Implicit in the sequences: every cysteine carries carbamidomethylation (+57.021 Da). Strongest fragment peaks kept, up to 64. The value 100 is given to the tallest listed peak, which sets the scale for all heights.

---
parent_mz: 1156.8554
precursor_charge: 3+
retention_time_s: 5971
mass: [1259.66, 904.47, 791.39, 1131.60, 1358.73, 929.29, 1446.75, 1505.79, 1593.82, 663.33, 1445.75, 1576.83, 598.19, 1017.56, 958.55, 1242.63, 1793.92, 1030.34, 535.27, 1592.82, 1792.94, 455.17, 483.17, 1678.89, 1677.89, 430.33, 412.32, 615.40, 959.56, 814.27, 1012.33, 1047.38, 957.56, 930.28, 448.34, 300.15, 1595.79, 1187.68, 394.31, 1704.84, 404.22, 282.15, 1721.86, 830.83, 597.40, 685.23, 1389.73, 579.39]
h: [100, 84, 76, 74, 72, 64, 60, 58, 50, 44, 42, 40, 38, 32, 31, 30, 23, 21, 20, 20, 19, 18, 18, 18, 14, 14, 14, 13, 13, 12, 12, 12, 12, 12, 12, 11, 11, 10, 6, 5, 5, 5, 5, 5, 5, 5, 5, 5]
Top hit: [Acetyl]-MDGHDSEDTKQSTADMTAFVQNLLQQMQTR - confident, 99%
Mods: acetylation on the N-terminus
Formula: C141H226N42O54S3
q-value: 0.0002
Order not shown by the fragments: M1-H4, K10-D15, Q28-R30
Assignments:
404.22  y3+
455.17  a4+
483.17  b4+
535.27  y4+
598.19  b5+
663.33  y5+
685.23  b6+
791.39  y6+
814.27  b7+
830.83  b15++
904.47  y7+
929.29  b8+
1012.33  b9-H2O+
1017.56  y8+
1030.34  b9+
1131.60  y9+
1242.63  y10-NH3+
1259.66  y10+
1358.73  y11+
1505.79  y12+
1576.83  y13+
1677.89  y14+
1678.89  y14+ M+1

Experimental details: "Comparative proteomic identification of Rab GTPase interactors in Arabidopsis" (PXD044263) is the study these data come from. The sample was prepared from Arabidopsis thaliana. Sample details: strain: Col-0; material: roots; treatment: naphthyl acetic acid; dose: 5 µM; time: 3 days after treatment (17 days growth); medium: 0.3x Murashige and Skoog, 1% sucrose, liquid; extract: anti-GFP co-immunoprecipitation of crosslinked microsomes. Digestion enzyme: trypsin. What were the spectra measured on? Q Exactive.